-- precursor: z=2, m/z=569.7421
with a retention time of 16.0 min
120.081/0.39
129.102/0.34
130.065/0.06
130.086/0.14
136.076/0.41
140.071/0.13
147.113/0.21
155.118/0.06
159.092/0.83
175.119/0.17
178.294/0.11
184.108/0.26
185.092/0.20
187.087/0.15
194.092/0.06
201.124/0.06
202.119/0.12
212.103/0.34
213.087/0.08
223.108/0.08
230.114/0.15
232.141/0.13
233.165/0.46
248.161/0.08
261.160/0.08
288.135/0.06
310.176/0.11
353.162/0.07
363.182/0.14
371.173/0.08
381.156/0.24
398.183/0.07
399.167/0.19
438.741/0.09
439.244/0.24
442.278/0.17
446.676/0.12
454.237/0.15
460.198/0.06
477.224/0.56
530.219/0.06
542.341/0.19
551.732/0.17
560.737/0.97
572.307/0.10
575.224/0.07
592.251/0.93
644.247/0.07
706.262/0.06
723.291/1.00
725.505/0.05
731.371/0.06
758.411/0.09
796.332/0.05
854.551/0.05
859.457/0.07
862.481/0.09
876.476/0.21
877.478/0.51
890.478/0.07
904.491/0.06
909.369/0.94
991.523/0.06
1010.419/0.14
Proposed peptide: QTWMDNMGR - very strong
Precursor error: +0.1 ppm
Share of listed intensity explained: 53%
Bonds covered: 8 of 8
Protein: DNA topoisomerase 2-alpha (Top2a, Q01320)
Position in protein: 191-199
Protein's organism: Mus musculus
Observed mass: 1137.470 Da
Residues whose order the peaks leave open: none
Assignments:
159.092 immonium W
175.119 y1
202.119 a2
212.103 b2-H2O
213.087 b2-NH3
230.114 b2
232.141 y2
288.135 int TW
363.182 y3
398.183 b3-H2O
399.167 b3-NH3
446.676 y7-NH3^2+
460.198 y4-NH3
477.224 y4
560.737 precursor-H2O^2+
575.224 y5-NH3
592.251 y5
644.247 b5-H2O
706.262 y6-NH3
723.291 y6
909.369 y7
1010.419 y8

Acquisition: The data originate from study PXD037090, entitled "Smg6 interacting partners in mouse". The sample was sourced from Mus musculus. Recorded for this sample: material: chromatoid body from testis; genotype: control (Smg6 floxed, Ngn3-Cre negative); extract: DDX4 immunoprecipitation (chromatoid body isolation). Digestion was done with trypsin. The peptide ions were fragmented by HCD; the mass spectrometer was LTQ Orbitrap Elite.